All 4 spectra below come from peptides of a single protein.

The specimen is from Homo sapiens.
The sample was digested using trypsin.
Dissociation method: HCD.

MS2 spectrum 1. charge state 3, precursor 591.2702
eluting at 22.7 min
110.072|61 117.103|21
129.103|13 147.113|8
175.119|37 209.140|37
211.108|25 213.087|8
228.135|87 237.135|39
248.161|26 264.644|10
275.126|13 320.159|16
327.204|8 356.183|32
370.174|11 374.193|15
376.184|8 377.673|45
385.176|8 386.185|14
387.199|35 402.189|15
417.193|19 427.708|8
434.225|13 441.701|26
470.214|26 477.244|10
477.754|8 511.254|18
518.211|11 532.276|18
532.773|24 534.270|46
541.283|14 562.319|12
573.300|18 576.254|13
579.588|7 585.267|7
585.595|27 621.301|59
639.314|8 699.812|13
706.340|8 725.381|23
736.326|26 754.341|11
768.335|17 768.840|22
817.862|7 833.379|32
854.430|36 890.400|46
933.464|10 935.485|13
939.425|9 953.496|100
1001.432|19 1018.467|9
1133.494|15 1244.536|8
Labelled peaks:
* 110.07 = imm. H
* 175.12 = y(1)
* 209.14 = a(2)
* 213.09 = int(PD)
* 237.14 = b(2)
* 275.13 = int(HH)
* 320.16 = b(5)²⁺
* 356.18 = b(3)-H2O
* 370.17 = y(3)-NH3
* 374.19 = b(3)
* 377.67 = b(6)²⁺
* 387.20 = y(3)
* 417.19 = y(7)²⁺
* 441.70 = b(7)²⁺
* 470.21 = b(8)²⁺
* 511.25 = b(4)
* 518.21 = int(HHQD)
* 534.27 = y(4)
* 576.25 = b(10)²⁺
* 585.27 = prec-H2O³⁺
* 585.60 = prec-NH3³⁺
* 621.30 = y(5)
* 639.31 = b(5)
* 699.81 = y(12)²⁺
* 736.33 = y(6)
* 754.34 = b(6)
* 768.34 = y(13)²⁺
* 768.84 = y(13)²⁺ iso1
* 817.86 = y(14)²⁺
* 833.38 = y(7)
* 890.40 = y(8)
* 939.43 = b(8)
* 1001.43 = y(9)-NH3
* 1018.47 = y(9)
* 1133.49 = y(10)
* 1244.54 = y(11)-NH3
Putative peptide: HVHHQDQGPDSFPDR - 99%

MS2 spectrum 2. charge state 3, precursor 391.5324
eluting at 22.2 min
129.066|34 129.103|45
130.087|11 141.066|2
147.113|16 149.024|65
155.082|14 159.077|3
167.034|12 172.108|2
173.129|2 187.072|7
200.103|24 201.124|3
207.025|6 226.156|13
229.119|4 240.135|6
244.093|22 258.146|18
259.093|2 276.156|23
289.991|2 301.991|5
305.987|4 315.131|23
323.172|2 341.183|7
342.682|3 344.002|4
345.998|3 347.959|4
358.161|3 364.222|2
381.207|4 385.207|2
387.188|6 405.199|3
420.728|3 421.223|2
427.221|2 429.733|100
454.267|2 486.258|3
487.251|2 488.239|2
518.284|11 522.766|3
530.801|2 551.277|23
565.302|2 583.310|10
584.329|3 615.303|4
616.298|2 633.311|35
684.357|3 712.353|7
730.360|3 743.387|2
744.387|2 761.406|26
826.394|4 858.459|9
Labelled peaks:
* 129.07 = b(2)
* 129.10 = y(1)-H2O
* 130.09 = y(1)-NH3
* 147.11 = y(1)
* 159.08 = int(AD-CO)
* 172.11 = a(3)
* 187.07 = int(AD)
* 200.10 = b(3)
* 201.12 = int(DL-CO)
* 226.16 = int(PK)
* 229.12 = int(DL)
* 244.09 = int(GAD)
* 258.15 = y(2)-H2O
* 259.09 = int(EE)
* 276.16 = y(2)
* 315.13 = b(4)
* 341.18 = int(DPK)
* 358.16 = int(DLE)
* 381.21 = y(6)²⁺
* 387.19 = y(3)-H2O
* 405.20 = y(3)
* 420.73 = y(7)-H2O²⁺
* 421.22 = y(7)-NH3²⁺
* 429.73 = y(7)²⁺
* 454.27 = int(PKDL)
* 486.26 = int(KDLE)
* 487.25 = y(8)²⁺
* 518.28 = y(4)
* 522.77 = y(9)²⁺
* 551.28 = y(10)²⁺
* 583.31 = int(PKDLE)
* 615.30 = y(5)-H2O
* 633.31 = y(5)
* 712.35 = int(PKDLEE)
* 761.41 = y(6)
* 858.46 = y(7)
Putative peptide: AGADPKDLEEK - 99%

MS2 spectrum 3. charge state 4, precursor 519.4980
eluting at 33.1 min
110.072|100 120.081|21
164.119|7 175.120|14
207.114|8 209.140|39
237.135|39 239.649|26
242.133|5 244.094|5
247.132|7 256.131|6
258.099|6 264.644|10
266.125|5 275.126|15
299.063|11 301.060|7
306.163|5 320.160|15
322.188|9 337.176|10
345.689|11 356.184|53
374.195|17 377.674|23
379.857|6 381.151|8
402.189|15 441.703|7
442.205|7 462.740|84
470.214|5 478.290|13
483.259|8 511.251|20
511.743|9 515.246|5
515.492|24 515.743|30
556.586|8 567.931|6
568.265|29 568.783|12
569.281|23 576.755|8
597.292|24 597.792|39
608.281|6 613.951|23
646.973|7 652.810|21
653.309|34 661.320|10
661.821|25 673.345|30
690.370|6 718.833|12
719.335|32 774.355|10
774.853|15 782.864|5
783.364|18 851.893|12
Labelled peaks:
* 110.07 = imm. H
* 120.08 = imm. F
* 175.12 = y(1)
* 209.14 = a(2)
* 237.14 = b(2)
* 239.65 = y(3)²⁺
* 244.09 = int(QD)
* 247.13 = int(HH-CO)
* 256.13 = b(4)²⁺
* 266.13 = int(HQ)
* 275.13 = int(HH)
* 320.16 = b(5)²⁺
* 322.19 = y(2)
* 337.18 = y(5)-NH3²⁺
* 345.69 = y(5)²⁺
* 356.18 = b(3)-H2O
* 374.20 = b(3)
* 377.67 = b(6)²⁺
* 381.15 = int(HQD)
* 441.70 = b(7)²⁺
* 442.21 = b(7)²⁺ iso1
* 462.74 = y(7)²⁺
* 470.21 = b(8)²⁺
* 478.29 = y(3)
* 483.26 = a(4)
* 511.25 = b(4)
* 511.74 = y(8)-NH3²⁺
* 515.25 = prec-NH3⁴⁺
* 567.93 = y(14)³⁺
* 568.78 = y(9)²⁺
* 597.29 = y(10)²⁺
* 652.81 = y(11)-NH3²⁺
* 661.32 = y(11)²⁺
* 673.35 = y(5)-NH3
* 690.37 = y(5)
* 718.83 = y(12)²⁺
* 774.36 = y(13)-NH3²⁺
* 774.85 = y(13)-NH3²⁺ iso1
* 782.86 = y(13)²⁺
Putative peptide: HVHHQDQGPDSFPDRFR - 99%

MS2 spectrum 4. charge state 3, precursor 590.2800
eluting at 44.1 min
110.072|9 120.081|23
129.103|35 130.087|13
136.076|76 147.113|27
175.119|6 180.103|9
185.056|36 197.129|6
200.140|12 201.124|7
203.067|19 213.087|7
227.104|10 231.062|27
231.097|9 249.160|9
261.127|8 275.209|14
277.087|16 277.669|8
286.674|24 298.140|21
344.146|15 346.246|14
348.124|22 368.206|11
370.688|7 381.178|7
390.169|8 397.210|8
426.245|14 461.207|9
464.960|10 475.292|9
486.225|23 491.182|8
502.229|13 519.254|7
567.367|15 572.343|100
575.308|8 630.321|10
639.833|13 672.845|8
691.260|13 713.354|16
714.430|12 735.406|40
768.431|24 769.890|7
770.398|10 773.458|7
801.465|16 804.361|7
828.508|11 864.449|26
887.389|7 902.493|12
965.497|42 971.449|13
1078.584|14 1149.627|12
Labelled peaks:
* 129.10 = y(1)-H2O
* 130.09 = y(1)-NH3
* 136.08 = imm. Y
* 147.11 = y(1)
* 200.14 = int(AK)
* 203.07 = a(2)
* 213.09 = int(TE-H2O)
* 227.10 = int(PE)
* 231.06 = b(2)
* 231.10 = int(TE)
* 261.13 = int(LM[+15.9949])
* 275.21 = y(2)
* 277.09 = int(M[+15.9949]E)
* 277.67 = y(5)-H2O²⁺
* 286.67 = y(5)²⁺
* 298.14 = int(PEA)
* 344.15 = b(3)
* 346.25 = y(3)
* 348.12 = int(M[+15.9949]EA)
* 368.21 = y(6)²⁺
* 390.17 = int(LM[+15.9949]E)
* 461.21 = int(LM[+15.9949]EA)
* 475.29 = y(4)
* 491.18 = b(4)
* 572.34 = y(5)
* 575.31 = y(10)²⁺
* 639.83 = y(11)²⁺
* 691.26 = b(6)
* 713.35 = y(12)²⁺
* 735.41 = y(6)
* 769.89 = y(13)²⁺
* 770.40 = y(13)²⁺ iso1
* 864.45 = y(7)
* 887.39 = b(8)-H2O
* 965.50 = y(8)
* 1078.58 = y(9)
* 1149.63 = y(10)
Putative peptide: DDLM[+15.9949]EALTEYPEAKK - 90%

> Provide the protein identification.
Cyclic nucleotide-gated channel alpha-3 (CNGA3, Q16281).

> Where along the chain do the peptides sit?
HVHHQDQGPDSFPDR (87-101), HVHHQDQGPDSFPDRFR (87-103), DDLMEALTEYPEAKK (582-596), AGADPKDLEEK (619-629).

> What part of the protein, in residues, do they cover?
Sequence coverage is 6% (43 of 694 residues).